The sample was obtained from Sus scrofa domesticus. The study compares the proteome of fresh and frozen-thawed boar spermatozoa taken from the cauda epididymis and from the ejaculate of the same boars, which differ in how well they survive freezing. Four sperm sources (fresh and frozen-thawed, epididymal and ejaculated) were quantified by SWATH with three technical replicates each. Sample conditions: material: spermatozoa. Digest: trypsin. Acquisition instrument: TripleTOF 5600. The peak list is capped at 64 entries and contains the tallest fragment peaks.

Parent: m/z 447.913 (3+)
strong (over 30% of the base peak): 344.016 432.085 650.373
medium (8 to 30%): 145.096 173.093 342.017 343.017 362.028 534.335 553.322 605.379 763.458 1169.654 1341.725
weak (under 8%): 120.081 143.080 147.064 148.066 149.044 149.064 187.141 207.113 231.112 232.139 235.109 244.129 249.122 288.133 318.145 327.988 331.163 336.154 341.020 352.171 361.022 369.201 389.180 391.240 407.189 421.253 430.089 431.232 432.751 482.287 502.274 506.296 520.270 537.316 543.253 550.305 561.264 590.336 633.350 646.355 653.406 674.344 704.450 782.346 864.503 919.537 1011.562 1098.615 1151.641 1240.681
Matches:
1. TAASFTLPALHGR (very high, 99%)
Calculated monoisotopic mass: 1340.7201 Da; Explained intensity: 52%; Backbone bonds with an ion: 11 of 12; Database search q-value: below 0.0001
Peak labels: [(120.081, "immonium F"), (143.080, "int AA"), (145.096, "a2"), (173.093, "b2"), (207.113, "int SF-CO"), (231.112, "int FT-H2O"), (232.139, "y2"), (235.109, "int SF"), (244.129, "b3"), (249.122, "int FT"), (318.145, "int SFT-H2O"), (331.163, "b4"), (336.154, "int SFT"), (352.171, "y3-NH3"), (369.201, "y3"), (432.751, "y8++"), (482.287, "y4"), (506.296, "y9++"), (553.322, "y5"), (561.264, "b6-H2O"), (633.350, "y6-NH3"), (650.373, "y6"), (674.344, "b7-H2O"), (763.458, "y7"), (864.503, "y8"), (1011.562, "y9"), (1098.615, "y10"), (1151.641, "y11-H2O"), (1169.654, "y11"), (1240.681, "y12"), (1341.725, "parent")]